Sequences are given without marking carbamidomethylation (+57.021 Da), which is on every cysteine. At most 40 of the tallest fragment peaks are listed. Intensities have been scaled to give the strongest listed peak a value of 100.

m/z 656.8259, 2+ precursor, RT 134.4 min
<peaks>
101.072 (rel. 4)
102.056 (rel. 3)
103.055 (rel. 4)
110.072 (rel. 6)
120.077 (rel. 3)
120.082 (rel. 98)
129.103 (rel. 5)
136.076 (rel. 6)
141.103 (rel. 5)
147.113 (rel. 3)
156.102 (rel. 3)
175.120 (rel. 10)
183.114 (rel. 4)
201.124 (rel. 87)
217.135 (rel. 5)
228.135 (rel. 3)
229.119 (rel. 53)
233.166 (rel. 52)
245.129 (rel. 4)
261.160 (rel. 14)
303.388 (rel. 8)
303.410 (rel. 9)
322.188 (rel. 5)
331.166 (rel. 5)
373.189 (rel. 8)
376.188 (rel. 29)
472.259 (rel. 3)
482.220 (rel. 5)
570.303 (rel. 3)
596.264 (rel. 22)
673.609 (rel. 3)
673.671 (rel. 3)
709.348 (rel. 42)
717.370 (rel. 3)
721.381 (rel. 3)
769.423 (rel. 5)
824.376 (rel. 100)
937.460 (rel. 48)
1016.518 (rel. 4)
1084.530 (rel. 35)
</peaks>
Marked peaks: 175.120 [y1 +R], 322.188 [y2 +F], 482.220 [y3 +C], 596.264 [y4 +N], 709.348 [y5 +L], 824.376 [y6 +D], 937.460 [y7 +I], 1084.530 [y8 +F], 229.119 [b2 +DI], 376.188 [b3 +F], 201.124 [a2], 228.135 [int LN], 233.166 [int IF-CO], 261.160 [int IF], 120.082 [Imm-F]
Top candidate: DIFIDLNCFR 99%
Modifications: only the fixed ones | Molecular formula: C59H89N15O17S | Calculated mass: 1311.6282 Da | Matched intensity: 84% | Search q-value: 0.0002 | Protein match: Probable 2-oxoadipate dehydrogenase complex component E1 homolog (Oadh, Q9VA02) | Location: 422-431 | Measured neutral mass: 1311.637 Da | Residues the ladder does not order: D1-I2

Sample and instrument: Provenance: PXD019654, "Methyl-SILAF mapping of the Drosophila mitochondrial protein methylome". Sampled organism(s): Drosophila melanogaster. The protein sample was treated with trypsin for digestion. The fragmentation method was HCD.